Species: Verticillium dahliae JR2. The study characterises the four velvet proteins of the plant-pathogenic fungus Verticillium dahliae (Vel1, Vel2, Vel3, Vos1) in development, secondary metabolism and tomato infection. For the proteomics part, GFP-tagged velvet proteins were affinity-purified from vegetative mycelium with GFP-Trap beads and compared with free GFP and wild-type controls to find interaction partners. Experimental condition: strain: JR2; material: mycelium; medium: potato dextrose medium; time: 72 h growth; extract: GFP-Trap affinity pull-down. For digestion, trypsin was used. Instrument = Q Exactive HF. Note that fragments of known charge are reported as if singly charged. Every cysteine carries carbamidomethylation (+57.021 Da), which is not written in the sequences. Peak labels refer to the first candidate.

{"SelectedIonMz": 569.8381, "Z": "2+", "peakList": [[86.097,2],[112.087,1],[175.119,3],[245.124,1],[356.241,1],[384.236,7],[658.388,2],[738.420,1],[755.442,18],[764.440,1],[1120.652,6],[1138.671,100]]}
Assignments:
m/z 1138.671: precursor
m/z 755.442: y7
m/z 384.236: b3
m/z 175.119: y1
m/z 86.097: imm. L/I
m/z 658.388: y6
m/z 356.241: a3
m/z 738.420: y7-NH3
m/z 764.440: b7
m/z 112.087: imm. R-NH3
m/z 245.124: y2-NH3
Match: INRPPVSLSR
Chance of being right: 0.90
Runners-up: nothing close
Modified residues: none | Calculated mass: 1137.6618 Da | Precursor error: -0.2 ppm | Explained intensity: 96% | Bond coverage: 4 of 9 | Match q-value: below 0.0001 | From protein: Large ribosomal subunit protein uL15/eL18 domain-containing protein (BJF96_g996, A0A2J8CGE8) | Protein positions: 56-65 | Taxon: Verticillium dahliae | Measured neutral mass: 1137.662 Da